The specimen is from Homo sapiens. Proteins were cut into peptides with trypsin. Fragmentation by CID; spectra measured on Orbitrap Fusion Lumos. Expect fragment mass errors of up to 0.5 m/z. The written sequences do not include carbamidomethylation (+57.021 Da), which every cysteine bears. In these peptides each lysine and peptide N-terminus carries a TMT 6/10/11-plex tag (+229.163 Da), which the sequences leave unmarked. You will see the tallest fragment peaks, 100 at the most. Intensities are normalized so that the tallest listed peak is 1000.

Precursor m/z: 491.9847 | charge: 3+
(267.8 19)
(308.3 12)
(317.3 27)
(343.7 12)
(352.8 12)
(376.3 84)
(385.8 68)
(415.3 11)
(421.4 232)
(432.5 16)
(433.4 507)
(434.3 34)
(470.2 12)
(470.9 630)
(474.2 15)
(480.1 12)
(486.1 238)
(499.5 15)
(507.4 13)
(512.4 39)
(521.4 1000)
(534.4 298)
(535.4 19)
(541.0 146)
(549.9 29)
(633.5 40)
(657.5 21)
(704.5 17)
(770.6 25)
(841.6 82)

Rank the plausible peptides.
VSQLLAVTGK (0.99)

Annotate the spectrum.
- y4++, 317.3
- y1, 376.3
- b5++, 385.8
- b6++, 421.4
- y2, 433.4
- y2 13C, 434.3
- b7++, 470.9
- parent-H2O+++, 486.1
- b8-H2O++, 512.4
- b8++, 521.4
- y3, 534.4
- y3 13C, 535.4
- b9-H2O++, 541.0
- b9++, 549.9
- y4, 633.5
- b4, 657.5
- y5, 704.5
- b5, 770.6
- b6, 841.6

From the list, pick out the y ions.
y1, y2, y3, y4 and y5.

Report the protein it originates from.
Core-binding factor subunit beta (CBFB, Q13951), residues 168 to 177.